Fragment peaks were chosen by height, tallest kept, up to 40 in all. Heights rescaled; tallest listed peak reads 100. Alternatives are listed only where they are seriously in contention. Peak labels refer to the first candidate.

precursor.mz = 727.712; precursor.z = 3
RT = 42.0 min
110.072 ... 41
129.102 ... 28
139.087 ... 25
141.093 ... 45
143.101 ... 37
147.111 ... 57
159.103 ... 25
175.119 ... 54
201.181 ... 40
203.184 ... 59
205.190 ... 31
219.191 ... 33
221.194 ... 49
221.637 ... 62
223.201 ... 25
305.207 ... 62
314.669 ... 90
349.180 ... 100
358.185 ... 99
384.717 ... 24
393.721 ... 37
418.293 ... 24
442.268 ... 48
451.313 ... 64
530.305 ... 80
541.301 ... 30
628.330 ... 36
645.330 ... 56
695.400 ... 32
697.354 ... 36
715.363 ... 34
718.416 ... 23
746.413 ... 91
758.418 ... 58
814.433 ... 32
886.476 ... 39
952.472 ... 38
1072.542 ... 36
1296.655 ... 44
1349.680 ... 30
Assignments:
175.12 → y1 +R
530.31 → y4 +NLQ
645.33 → y5 +D
758.42 → y6 +I
886.48 → y7 +Q
1072.54 → y9 +GE
1296.66 → y11 +E[Dehydrated]L
442.27 → b1 +[iTRAQ8plex]-H
221.64 → b1 2+
628.33 → b3 +AD
314.67 → b3 2+
715.36 → b4 +S
358.19 → b4 2+
814.43 → b5 +V
1349.68 → y12-H2O
697.35 → b4-H2O
349.18 → b4-H2O 2+
110.07 → imm(H)
Ranked matches:
- [iTRAQ8plex]-HADSVAE[Dehydrated]LGEQIDNLQR: 0.85
Formula: C85[13C]7H149N28[15N]O32; Explained intensity: 53%; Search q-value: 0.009; Residues whose order the peaks leave open: A2-D3, E7-L8, G9-E10, N14-Q16

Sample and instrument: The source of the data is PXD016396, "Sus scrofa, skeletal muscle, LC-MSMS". Material from Sus scrofa domesticus was analysed. Experimental condition: run type: fraction series; strain: Duroc x Landrace x Large White crossbred; material: longissimus dorsi skeletal muscle; multiplexed diets: control (1.31% lysine), lysine deficiency (0.83% lysine), lysine rescue, pooled reference; fraction: 10. The proteins were cleaved with trypsin. Mass spectrometer: Orbitrap Fusion. Fragmentation method: HCD.